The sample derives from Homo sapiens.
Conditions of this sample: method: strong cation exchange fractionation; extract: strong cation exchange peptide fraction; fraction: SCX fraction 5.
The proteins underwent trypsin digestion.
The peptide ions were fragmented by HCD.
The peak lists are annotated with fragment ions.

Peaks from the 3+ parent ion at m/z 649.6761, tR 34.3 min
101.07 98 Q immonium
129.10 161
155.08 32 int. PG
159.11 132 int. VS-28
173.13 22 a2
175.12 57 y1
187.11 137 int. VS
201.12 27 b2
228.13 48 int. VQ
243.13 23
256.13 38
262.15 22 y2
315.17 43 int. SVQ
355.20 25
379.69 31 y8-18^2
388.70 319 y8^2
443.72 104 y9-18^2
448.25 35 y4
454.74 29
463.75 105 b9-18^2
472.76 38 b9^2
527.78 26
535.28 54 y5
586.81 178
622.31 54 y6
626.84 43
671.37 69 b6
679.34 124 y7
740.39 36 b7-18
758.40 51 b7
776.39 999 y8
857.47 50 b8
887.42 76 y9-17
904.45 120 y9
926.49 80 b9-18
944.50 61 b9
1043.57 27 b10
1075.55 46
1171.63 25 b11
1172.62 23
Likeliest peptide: LSKENVSVSVQPGSSSVSR
Match probability: 99%
Modifications: none
Molecular formula: C80H139N25O31
Error: -0.2 ppm
Matched intensity: 84%
Backbone bonds with an ion: 13 of 18
Observed mass: 1946.006 Da